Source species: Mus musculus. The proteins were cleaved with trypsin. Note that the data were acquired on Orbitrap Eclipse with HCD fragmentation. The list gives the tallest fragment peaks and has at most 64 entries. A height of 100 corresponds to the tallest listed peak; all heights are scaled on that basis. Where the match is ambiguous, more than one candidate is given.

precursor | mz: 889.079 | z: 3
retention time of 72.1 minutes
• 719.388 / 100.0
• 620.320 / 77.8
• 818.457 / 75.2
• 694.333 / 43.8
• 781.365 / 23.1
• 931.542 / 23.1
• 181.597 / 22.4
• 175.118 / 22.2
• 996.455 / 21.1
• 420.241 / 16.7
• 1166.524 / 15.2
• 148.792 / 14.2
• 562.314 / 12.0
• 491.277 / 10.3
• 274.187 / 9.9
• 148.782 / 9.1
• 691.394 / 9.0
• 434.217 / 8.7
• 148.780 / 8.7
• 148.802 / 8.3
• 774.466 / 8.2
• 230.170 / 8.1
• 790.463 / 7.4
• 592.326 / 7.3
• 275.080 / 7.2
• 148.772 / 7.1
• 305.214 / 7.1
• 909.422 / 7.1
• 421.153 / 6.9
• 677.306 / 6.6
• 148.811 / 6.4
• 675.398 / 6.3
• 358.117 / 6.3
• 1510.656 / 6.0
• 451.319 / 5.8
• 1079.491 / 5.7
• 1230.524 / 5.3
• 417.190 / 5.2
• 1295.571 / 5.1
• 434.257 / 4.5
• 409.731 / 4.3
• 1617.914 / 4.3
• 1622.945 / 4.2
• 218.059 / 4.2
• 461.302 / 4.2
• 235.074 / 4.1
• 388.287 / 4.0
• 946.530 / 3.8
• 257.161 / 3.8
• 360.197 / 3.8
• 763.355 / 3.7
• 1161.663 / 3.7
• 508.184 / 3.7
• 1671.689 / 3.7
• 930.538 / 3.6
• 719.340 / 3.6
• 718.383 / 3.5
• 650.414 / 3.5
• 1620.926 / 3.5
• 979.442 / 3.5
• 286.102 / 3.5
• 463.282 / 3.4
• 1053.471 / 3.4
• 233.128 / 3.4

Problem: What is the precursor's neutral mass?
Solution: Multiplying (m/z − 1.00728) by 3 gives a neutral mass of 2664.215 Da.

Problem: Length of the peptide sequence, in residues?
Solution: 21 residues.

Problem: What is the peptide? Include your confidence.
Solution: [+304.2071]-DAEVVLC[+57.0215]GGTESM[+15.9949]SQSPYC[+57.0215]VR (0.99)

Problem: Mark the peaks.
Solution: b4 719.388, b3 620.320, b5 818.457, y5 694.333, y6 781.365, b6 931.542, y1 175.118, y8 996.455, b1 420.241, y10-CH4SO 1166.524, b2 491.277, y2 274.187, a4 691.394, y3 434.217, a5 790.463, a3 592.326, C[+57.0215]GG internal 275.080, cleaved tag 305.214, y7 909.422, PYC[+57.0215] internal 421.153, y5-NH3 677.306, y14-CH4SO 1510.656, y9-CH4SO 1079.491, y10 1230.524, y3-NH3 417.190, y11-CH4SO 1295.571, C[+57.0215]G internal 218.059, SM[+15.9949] internal 235.074, y2-NH3 257.161, y6-H2O 763.355, SPYC[+57.0215] internal 508.184, a2 463.282

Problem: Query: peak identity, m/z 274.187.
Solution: It is y2 at m/z 274.187: the last 2 residues (VR), charge 1+.

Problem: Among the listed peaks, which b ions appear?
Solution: b1, b2, b3, b4, b5 and b6.

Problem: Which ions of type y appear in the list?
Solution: y1, y2, y3, y5, y6, y7, y8 and y10.

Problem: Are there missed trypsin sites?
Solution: None.